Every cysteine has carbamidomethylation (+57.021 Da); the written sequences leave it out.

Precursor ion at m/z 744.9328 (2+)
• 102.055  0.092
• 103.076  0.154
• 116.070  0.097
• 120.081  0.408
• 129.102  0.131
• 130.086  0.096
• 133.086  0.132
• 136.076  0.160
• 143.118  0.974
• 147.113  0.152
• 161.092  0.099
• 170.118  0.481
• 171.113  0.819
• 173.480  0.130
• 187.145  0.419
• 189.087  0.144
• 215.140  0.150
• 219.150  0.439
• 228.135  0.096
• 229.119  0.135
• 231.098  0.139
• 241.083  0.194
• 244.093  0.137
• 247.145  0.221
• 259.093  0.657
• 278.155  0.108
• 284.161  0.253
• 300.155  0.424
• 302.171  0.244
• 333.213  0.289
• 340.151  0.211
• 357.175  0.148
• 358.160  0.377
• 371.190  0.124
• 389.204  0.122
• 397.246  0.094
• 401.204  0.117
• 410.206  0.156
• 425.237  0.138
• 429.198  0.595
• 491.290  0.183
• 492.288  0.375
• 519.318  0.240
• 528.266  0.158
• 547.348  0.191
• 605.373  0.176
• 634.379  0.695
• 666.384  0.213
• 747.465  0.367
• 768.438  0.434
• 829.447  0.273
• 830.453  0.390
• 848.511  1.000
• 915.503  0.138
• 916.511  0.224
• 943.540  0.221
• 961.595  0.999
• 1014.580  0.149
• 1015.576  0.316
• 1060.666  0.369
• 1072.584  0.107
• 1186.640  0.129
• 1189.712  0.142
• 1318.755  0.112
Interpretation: AVEEVITISK[hydroxyisobutyryl]SVK
Match probability: 0.90
Elemental formula: C66H117N15O23
Explained intensity: 60%
Bond coverage: 10 of 12
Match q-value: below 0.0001
From protein: Neurofilament medium polypeptide (Nefm, P08553)
Residues the ladder does not order: A1-V2, S11-V12
Interpreted peaks: {"Imm-E": 102.055, "y1-18": 129.102, "y1-17": 130.086, "a2": 143.118, "y1": 147.113, "b2": 171.113, "int(IT-28)": 187.145, "int(IT)": 215.140, "int(VE)": 229.119, "int(EE-28)": 231.098, "int(EE-18)": 241.083, "int(EE)": 259.093, "int(SK[hydroxyisobutyryl]-18)": 284.161, "b3": 300.155, "int(SK[hydroxyisobutyryl])": 302.171, "y3": 333.213, "int(VEE-18)": 340.151, "int(VEE)": 358.160, "int(SK[hydroxyisobutyryl]S)": 389.204, "a4": 401.204, "b4": 429.198, "b5": 528.266, "y4": 547.348, "y5": 634.379, "y6": 747.465, "y7": 848.511, "y8": 961.595, "y9": 1060.666, "y10": 1189.712, "y11": 1318.755}

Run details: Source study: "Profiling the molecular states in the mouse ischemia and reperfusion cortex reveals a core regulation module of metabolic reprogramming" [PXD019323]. The sample was obtained from Mus musculus. Enzyme: trypsin. Instrument: Q Exactive Plus (fragmentation by HCD).